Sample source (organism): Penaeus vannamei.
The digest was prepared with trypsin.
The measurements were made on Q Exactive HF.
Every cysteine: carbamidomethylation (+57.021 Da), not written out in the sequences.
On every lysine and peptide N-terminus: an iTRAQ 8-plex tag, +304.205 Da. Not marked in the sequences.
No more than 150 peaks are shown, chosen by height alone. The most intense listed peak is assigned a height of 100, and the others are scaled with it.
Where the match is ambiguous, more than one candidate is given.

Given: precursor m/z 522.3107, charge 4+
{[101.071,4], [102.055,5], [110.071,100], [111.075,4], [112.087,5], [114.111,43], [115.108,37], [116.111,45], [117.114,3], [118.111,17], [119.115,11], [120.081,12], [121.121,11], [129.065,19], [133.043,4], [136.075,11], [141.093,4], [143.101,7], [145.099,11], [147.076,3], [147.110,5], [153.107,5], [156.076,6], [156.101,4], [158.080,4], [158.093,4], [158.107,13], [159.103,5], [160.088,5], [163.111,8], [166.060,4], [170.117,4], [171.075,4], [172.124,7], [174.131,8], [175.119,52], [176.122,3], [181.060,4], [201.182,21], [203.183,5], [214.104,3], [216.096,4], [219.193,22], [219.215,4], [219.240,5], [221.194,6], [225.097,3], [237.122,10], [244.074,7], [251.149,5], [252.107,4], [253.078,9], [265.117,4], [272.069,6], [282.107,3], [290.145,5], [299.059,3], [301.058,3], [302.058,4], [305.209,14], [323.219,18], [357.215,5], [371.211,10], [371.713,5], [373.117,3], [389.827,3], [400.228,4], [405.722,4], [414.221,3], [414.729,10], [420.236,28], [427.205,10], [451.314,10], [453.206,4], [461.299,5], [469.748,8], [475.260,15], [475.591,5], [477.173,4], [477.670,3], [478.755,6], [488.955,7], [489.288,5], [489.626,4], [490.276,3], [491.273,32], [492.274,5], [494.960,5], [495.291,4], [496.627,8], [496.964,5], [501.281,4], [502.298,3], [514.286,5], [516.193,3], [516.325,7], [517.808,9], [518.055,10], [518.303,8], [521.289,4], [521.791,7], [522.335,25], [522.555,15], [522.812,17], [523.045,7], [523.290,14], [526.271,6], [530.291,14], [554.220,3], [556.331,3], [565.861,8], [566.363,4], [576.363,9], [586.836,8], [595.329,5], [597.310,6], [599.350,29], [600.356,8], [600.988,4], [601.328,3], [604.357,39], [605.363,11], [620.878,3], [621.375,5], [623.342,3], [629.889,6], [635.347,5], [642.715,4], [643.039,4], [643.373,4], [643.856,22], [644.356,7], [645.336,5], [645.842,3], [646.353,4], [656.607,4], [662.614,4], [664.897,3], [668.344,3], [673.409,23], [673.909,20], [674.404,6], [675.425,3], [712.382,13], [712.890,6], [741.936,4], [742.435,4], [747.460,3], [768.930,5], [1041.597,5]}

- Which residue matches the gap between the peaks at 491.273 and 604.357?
  Peak-to-peak difference 113.084; matches leucine or isoleucine (L/I), residue mass 113.084.

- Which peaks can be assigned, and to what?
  {"175.119": "y1 +R", "290.145": "y2 +D", "502.298": "y4 +VL", "599.350": "y5 +P", "516.325": "y6^2 +K", "565.861": "y7^2 +V", "629.889": "y8^2 +Q", "673.409": "y9^2 +S", "741.936": "y10^2 +H", "494.960": "y10^3", "556.331": "y12^3 +AL", "420.236": "b1 +D", "491.273": "b2 +A", "604.357": "b3 +L", "371.211": "b4^2 +H", "414.729": "b5^2 +S", "478.755": "b6^2 +Q", "496.627": "b8^3 +VK", "158.093": "y1-17", "620.878": "y8-18^2", "621.375": "y8-17^2", "664.897": "y9-17^2", "405.722": "b5-18^2", "469.748": "b6-18^2", "576.363": "a3", "517.808": "precursor-18^4", "518.055": "precursor-17^4", "216.096": "internal SQ", "225.097": "internal HS", "251.149": "internal LH", "747.460": "internal SQVK", "101.071": "Q immonium", "110.071": "H immonium", "112.087": "R-17 immonium", "305.209": "intact tag", "114.111": "reporter", "115.108": "reporter", "116.111": "reporter", "117.114": "reporter", "118.111": "reporter", "119.115": "reporter", "121.121": "reporter", "111.075": "H immonium M+1", "176.122": "y1 M+1", "371.713": "b4^2 M+1", "492.274": "b2 M+1", "495.291": "y10^3 M+1", "496.964": "b8^3 M+1", "518.303": "precursor-17^4 M+1", "566.363": "y7^2 M+1", "600.356": "y5 M+1", "605.363": "b3 M+1", "673.909": "y9^2 M+1", "674.404": "y9^2 M+2", "742.435": "y10^2 M+1"}

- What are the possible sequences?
  DALHSQVKPVLDR
Est. probability: 0.99

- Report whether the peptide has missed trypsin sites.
  Zero missed sites.

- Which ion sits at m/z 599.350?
  Peak m/z 599.350 -> y5: the last 5 residues (PVLDR), charge 1+.

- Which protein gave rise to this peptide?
  Protein phosphatase PP2A regulatory subunit A (C7M84_016771, A0A3R7MT78), residues 507 to 519.